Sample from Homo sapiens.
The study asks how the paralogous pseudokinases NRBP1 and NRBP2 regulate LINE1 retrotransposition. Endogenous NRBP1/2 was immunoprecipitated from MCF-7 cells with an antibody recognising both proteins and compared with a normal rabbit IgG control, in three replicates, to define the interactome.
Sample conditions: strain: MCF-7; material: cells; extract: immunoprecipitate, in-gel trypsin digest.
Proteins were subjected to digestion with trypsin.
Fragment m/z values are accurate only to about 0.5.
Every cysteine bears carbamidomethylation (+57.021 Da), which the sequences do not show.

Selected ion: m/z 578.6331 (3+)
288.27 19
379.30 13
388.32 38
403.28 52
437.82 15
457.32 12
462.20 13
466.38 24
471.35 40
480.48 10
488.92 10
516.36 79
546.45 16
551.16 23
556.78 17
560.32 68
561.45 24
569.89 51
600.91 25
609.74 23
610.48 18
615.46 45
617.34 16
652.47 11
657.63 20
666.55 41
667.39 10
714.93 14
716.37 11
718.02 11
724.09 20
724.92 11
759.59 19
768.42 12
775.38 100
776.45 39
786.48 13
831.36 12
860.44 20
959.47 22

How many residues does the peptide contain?
17 residues long.

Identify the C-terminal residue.
That is arginine (R).

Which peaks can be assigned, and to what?
288.27 = y2; 403.28 = y3; 516.36 = y4; 615.46 = y5; 775.38 = y6; 388.32 = y6++; 437.82 = y7++; 716.37 = b8; 860.44 = b10; 959.47 = b11; 480.48 = b11++; 560.32 = b12++; 609.74 = b13++; 666.55 = b14++; 724.09 = b15++; 471.35 = b11-H2O++; 600.91 = b13-H2O++; 714.93 = b15-H2O++; 776.45 = y6 M+1

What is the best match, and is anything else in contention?
KVGASASDGSVCVLDLR
ID confidence: near certain

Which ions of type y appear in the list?
y2, y3, y4, y5, y6 and y7.

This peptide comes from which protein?
F-box-like/WD repeat-containing protein TBL1XR1 (TBL1XR1, Q9BZK7), residues 497 to 513 (shared; other genes: 1).

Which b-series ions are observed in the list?
b8, b10, b11, b12, b13, b14 and b15.

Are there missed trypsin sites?
1, C-terminal to K1.